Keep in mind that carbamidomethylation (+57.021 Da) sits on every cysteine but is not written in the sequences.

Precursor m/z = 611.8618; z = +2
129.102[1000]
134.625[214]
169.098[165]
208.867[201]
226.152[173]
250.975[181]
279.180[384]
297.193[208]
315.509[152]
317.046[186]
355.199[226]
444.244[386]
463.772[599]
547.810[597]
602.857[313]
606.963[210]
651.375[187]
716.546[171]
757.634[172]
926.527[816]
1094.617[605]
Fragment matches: 444.244 is y4, 926.527 is y8, 463.772 is y8++, 1094.617 is y10 +PA, 547.810 is y10++, 226.152 is b2 +KP, 297.193 is b3 +A, 651.375 is b6 +PEK, 129.102 is y1-H2O, 279.180 is b3-H2O, 602.857 is p-H2O++, 169.098 is int(PA), 355.199 is int(PEK)
Proposed sequence: KPAPEKKPAEK
Confidence in the match: 99%
Other candidates: -
Calculated mass: 1221.7081 Da | Share of listed intensity explained: 79% | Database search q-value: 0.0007 | Protein match: Large ribosomal subunit protein uL4 (RPL4, P36578) | Residues: 406-416 | Protein's organism: Homo sapiens | Neutral mass: 1221.709 Da | Residues the ladder does not order: P4-K6, P8-K11

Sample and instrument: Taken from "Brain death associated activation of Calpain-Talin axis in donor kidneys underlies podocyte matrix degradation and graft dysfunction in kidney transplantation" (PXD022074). In terms of species, the sample is from Homo sapiens. Experimental condition: run type: fraction series; material: kidney cortex biopsy, pooled; fraction: gel slice 13. Protease: trypsin. Data acquired on Q Exactive HF.